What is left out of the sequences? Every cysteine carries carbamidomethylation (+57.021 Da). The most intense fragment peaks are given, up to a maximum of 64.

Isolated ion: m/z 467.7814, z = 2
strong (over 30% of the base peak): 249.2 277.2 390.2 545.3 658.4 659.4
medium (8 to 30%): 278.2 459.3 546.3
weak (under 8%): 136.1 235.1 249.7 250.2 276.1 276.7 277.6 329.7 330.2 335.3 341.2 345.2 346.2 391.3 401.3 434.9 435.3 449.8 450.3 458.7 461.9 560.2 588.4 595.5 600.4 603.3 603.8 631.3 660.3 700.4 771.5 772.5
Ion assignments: 249.2 (a2); 277.2 (b2); 390.2 (b3); 391.3 (b3 iso1); 458.7 (precursor-H2O++); 545.3 (y5); 546.3 (y5 iso1); 658.4 (y6); 659.4 (y6 iso1); 771.5 (y7)
First choice: YLLPISTK
Conf.: good
Formula: C45H75N9O12
Precursor mass error: -5.6 ppm
Matched intensity: 83%
Bonds covered: 3 of 7
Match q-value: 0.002
Protein: Fimbrin (AB1Y20_003342, A0AB34JAL3)
Position in protein: 592-599
Species: Prymnesium parvum

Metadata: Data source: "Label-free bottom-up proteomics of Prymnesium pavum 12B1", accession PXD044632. The sample was prepared from Prymnesium parvum. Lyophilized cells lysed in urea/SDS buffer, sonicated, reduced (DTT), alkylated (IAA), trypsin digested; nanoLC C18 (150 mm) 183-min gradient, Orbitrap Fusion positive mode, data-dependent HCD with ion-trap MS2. The sample: strain: 12B1; material: lyophilized cell pellet; extract: tryptic peptides (urea/SDS lysate). Protein digestion was performed with trypsin. The measurements used Orbitrap Fusion as the mass spectrometer and CID for fragmentation. Fragment masses are of low resolution, good to about 0.5 m/z.